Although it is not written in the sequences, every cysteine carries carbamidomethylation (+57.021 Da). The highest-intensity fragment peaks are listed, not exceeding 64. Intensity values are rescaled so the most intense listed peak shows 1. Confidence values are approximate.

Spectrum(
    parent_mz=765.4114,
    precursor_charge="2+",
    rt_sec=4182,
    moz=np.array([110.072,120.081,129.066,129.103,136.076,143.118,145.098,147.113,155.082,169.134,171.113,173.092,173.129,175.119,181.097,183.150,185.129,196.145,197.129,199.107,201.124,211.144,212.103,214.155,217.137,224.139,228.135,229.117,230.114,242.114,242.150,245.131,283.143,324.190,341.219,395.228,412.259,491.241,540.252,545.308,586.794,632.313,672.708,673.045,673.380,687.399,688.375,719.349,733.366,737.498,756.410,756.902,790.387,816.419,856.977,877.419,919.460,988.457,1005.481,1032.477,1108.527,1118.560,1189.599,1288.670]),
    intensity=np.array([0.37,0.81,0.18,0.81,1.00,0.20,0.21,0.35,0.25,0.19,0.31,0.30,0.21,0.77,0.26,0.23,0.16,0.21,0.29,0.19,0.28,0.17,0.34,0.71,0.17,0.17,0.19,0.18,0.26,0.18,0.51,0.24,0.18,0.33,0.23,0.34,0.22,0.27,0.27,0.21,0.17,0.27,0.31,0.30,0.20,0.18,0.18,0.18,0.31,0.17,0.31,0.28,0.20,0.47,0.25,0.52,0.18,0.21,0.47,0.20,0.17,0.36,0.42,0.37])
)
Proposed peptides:
  QIVALQSAIDNMAR	confident
Mods: none
Formula: C64H112N20O21S
Calculated mass: 1528.8032 Da
Mass error: +3.3 ppm
Share of listed intensity explained: 36%
Bonds covered: 9 of 13
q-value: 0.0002
From protein: 4-hydroxy-tetrahydrodipicolinate reductase (DHDPR, D8LDG1)
Position in protein: 187-200
Species: Ectocarpus siliculosus
Measured neutral mass: 1528.808 Da
Identified fragments: 175.12 (y1 +R), 491.24 (y4 +NMA), 719.35 (y6 +ID), 790.39 (y7 +A), 877.42 (y8 +S), 1005.48 (y9 +Q), 1118.56 (y10 +L), 1189.60 (y11 +A), 1288.67 (y12 +V), 242.15 (b2 +QI), 341.22 (b3 +V), 412.26 (b4 +A), 988.46 (y9-NH3), 586.79 (y11-NH3(2+)), 224.14 (b2-H2O), 324.19 (b3-NH3), 395.23 (b4-NH3), 214.16 (a2), 756.41 (parent-H2O(2+)), 756.90 (parent-NH3(2+))

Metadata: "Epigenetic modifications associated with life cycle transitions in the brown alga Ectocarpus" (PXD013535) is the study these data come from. The analysed material came from Ectocarpus siliculosus. Sample details: strain: Ec32; material: histones from isolated nuclei; extract: acid-extracted histones, SDS-PAGE gel band, protease digest. The digest was prepared with trypsin. Instrument and fragmentation method: Q Exactive HF-X, HCD.